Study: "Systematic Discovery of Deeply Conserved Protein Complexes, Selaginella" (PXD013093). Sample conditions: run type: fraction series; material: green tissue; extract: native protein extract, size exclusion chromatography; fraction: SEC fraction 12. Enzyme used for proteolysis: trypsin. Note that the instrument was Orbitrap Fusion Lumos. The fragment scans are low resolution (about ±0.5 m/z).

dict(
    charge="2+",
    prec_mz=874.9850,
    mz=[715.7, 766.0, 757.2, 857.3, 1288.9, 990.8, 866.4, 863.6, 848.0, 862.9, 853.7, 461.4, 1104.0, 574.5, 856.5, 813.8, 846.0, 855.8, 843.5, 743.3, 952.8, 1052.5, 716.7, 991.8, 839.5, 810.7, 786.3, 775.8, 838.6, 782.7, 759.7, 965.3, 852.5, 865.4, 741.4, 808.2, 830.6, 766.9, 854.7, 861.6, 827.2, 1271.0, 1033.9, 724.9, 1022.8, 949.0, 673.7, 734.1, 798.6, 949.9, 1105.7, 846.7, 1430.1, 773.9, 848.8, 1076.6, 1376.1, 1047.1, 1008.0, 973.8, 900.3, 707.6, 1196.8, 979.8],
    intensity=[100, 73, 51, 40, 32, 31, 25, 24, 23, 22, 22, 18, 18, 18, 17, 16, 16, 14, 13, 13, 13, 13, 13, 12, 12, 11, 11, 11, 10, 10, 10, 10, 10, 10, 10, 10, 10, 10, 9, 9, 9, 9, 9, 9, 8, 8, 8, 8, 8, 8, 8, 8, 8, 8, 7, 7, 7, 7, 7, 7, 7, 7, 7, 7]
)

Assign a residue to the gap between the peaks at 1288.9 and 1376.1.
The difference is 87.2, which corresponds to serine (S), residue mass 87.0.

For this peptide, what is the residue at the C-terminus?
K, that is, lysine.

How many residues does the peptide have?
The peptide is 16 residues long.

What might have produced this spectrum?
AFTPTQILGM[Oxidation]VLSNLK (secure, 99%)

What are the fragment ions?
m/z 461.4: y4
m/z 574.5: y5
m/z 673.7: y6
m/z 990.8: y9
m/z 1104.0: y10
m/z 1430.1: y13
m/z 715.7: y13 2+
m/z 766.0: y14 2+
m/z 759.7: b7
m/z 1076.6: b10
m/z 1288.9: b12
m/z 1376.1: b13
m/z 973.8: y9-NH3
m/z 757.2: y14-H2O 2+
m/z 855.8: b8-NH3
m/z 1271.0: b12-H2O
m/z 866.4: precursor-H2O 2+
m/z 991.8: y9 iso1

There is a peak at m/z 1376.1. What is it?
m/z 1376.1 is assigned as b13, that is, the first 13 residues (AFTPTQILGMVLS), charge 1+.

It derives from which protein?
Uncharacterized protein (SELMODRAFT_109750, D8S696), residues 111 to 126; number of other genes with the same peptide: 1.

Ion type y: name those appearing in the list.
y4, y5, y6, y9, y10, y13 and y14.

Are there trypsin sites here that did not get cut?
Missed cleavages: none.